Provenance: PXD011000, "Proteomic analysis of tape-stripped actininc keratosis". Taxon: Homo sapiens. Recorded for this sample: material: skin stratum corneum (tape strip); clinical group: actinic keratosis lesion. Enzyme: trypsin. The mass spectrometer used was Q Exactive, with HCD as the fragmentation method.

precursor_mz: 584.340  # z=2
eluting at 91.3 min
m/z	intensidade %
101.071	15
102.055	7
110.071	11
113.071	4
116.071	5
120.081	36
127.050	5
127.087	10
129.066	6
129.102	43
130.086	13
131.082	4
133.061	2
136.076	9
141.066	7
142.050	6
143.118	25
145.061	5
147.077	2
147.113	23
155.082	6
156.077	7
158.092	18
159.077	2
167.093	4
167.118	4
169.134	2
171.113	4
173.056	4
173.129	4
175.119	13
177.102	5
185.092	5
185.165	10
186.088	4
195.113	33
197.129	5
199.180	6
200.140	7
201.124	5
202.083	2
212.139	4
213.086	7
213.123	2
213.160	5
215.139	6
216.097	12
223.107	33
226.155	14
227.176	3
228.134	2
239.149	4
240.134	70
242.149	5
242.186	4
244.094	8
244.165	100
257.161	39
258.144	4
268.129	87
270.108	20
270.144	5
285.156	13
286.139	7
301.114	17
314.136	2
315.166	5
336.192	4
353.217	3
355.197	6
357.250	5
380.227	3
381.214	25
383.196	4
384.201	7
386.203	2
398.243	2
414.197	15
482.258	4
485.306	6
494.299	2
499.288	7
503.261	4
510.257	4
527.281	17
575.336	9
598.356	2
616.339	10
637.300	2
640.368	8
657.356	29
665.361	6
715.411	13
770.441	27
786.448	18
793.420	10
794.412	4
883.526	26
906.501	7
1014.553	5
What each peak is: 147.113 y_1 +K | 244.165 y_2 +P | 357.250 y_3 +I | 485.306 y_4 +Q | 657.356 y_6 +GD | 770.441 y_7 +L | 883.526 y_8 +L | 186.088 b_1 +(cam)-Q | 285.156 b_2 +V | 398.243 b_3 +L | 129.102 y_1-H2O | 130.086 y_1-NH3 | 226.155 y_2-H2O | 268.129 b_2-NH3 | 380.227 b_3-H2O | 381.214 b_3-NH3 | 494.299 b_4-NH3 | 665.361 b_6-H2O | 793.420 b_7-H2O | 794.412 b_7-NH3 | 906.501 b_8-H2O | 158.092 a_1 | 257.161 a_2 | 575.336 precursor-H2O++ | 286.139 internal-LGD | 301.114 internal-GDQ | 414.197 internal-LGDQ | 101.071 immonium Q
Peptide: (cam)-QVLLGDQIPK
Conf.: 0.50
Precursor neutral mass: 1166.665 Da